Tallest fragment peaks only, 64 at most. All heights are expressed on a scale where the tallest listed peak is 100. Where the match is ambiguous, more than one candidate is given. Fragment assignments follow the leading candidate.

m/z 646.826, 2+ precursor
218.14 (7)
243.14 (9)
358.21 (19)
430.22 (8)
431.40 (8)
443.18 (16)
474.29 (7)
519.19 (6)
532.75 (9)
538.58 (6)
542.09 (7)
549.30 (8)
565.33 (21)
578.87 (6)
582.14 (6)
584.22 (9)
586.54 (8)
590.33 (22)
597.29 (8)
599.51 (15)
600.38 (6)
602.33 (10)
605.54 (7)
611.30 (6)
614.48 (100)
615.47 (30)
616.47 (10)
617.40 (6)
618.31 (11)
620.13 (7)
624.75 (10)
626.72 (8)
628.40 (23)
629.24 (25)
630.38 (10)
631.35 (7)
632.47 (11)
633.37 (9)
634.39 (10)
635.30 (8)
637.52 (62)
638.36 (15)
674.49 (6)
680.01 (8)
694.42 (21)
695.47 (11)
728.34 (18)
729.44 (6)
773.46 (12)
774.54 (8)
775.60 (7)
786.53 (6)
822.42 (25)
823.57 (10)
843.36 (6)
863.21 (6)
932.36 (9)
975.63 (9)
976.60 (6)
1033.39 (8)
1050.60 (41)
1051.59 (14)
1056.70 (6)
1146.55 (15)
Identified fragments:
  243.14 b2
  358.21 b3
  565.33 y5
  590.33 y10²⁺
  637.52 precursor-H2O²⁺
  694.42 y6
  695.47 y6 iso1
  728.34 b6
  729.44 b6 iso1
  822.42 y7
  823.57 y7 iso1
  932.36 b8
  1033.39 b9
  1050.60 y9
  1051.59 y9 iso1
  1146.55 b10
Likeliest peptide: IEDIQEGM[Oxidation]TLK
Assignment confidence: high
Mods: oxidation on M8 | Molecular formula: C54H93N13O21S | Calculated monoisotopic mass: 1291.6330 Da | Matched intensity: 36% | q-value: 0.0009 | Measured neutral mass: 1291.637 Da

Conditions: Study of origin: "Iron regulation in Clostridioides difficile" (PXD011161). organism=Clostridioides difficile 050-P50-2011. The sample: material: cells (cytoplasmic proteome); genotype: wild type; treatment: high iron; dose: 15 µM iron; time: exponential growth phase; medium: Clostridium difficile minimal medium (CDMM). The protease here was trypsin. Fragment spectra were generated by CID and measured on LTQ Orbitrap Elite. Fragment tolerance: 0.5 m/z.